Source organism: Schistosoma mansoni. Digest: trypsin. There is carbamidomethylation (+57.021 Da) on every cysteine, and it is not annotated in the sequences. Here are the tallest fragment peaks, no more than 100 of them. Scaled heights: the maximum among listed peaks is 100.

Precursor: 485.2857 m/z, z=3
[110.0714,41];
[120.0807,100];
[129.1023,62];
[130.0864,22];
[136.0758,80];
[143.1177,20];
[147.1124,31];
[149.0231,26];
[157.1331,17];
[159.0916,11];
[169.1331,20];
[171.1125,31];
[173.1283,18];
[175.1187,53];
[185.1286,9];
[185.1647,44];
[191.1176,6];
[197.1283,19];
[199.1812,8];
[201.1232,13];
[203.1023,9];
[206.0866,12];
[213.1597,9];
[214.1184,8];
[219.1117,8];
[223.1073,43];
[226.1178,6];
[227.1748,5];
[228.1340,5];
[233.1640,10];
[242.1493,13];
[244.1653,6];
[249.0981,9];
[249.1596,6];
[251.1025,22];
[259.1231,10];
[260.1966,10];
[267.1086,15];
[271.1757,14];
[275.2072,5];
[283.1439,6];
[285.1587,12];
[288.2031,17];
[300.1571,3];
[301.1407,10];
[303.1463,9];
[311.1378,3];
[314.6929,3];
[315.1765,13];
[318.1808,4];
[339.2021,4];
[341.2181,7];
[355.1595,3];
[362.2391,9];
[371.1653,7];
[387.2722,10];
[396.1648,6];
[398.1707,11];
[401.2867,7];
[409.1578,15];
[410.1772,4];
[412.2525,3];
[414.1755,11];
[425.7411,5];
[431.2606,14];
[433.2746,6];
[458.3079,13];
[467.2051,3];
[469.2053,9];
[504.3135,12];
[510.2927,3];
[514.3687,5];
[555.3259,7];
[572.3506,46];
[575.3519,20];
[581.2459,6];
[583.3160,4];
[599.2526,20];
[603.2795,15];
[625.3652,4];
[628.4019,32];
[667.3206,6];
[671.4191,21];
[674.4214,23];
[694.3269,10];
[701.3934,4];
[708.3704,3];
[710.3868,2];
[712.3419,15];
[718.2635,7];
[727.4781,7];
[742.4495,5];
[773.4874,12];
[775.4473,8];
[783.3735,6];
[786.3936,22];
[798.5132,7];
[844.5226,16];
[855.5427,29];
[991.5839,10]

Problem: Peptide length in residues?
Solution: 14 residues long.

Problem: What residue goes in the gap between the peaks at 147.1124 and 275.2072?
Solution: The residue mass of lysine (K) is 128.0950, which matches the gap of 128.0948.

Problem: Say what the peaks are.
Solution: 147.1124 is y1, 275.2072 is y2, 362.2391 is y3, 433.2746 is y4, 504.3135 is y5, 575.3519 is y6, 674.4214 is y7, 773.4874 is y8, 844.5226 is y9, 991.5839 is y10, 213.1597 is b2, 129.1023 is y1-H2O, 130.0864 is y1-NH3, 185.1647 is a2, 214.1184 is int(AAA), 242.1493 is int(VAA), 318.1808 is int(FAV), 341.2181 is int(AVVA), 398.1707 is int(SYF), 469.2053 is int(SYFA), 120.0807 is imm. F, 136.0758 is imm. Y

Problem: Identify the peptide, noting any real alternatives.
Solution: VISYFAVVAAASKK (99%)